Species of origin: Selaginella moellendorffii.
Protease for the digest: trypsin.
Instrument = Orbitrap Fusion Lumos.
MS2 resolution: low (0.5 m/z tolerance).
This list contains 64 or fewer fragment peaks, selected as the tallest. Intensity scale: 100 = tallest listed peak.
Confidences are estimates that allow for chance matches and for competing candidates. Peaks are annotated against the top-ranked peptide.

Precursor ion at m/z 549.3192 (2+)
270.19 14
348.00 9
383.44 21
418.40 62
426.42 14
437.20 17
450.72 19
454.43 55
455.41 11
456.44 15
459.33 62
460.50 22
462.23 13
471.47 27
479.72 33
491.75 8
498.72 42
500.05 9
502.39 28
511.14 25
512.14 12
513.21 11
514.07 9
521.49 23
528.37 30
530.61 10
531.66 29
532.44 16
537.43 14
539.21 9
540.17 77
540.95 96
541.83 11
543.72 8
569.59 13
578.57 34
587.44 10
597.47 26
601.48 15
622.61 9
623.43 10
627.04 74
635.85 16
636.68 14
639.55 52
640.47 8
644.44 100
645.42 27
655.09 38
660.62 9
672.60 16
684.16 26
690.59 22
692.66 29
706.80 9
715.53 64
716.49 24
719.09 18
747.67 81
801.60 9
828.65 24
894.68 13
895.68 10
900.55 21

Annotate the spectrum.
459.33 = y5 | 587.44 = y6 | 644.44 = y7 | 715.53 = y8 | 828.65 = y9 | 471.47 = y10^2 | 270.19 = b3 | 383.44 = b4 | 454.43 = b5 | 639.55 = b7 | 894.68 = b10 | 426.42 = a5 | 540.17 = precursor-18^2 | 455.41 = b5 M+1 | 460.50 = y5 M+1 | 640.47 = b7 M+1 | 645.42 = y7 M+1 | 716.49 = y8 M+1

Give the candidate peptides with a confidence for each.
GVLLAGQPGTGK
Est. probability: 99%
Other contenders: none

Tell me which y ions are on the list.
y5, y6, y7, y8, y9 and y10.

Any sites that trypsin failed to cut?
It has none.

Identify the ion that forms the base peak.
Ion y7 is the peak at m/z 644.44: the last 7 residues (GQPGTGK), charge 1+.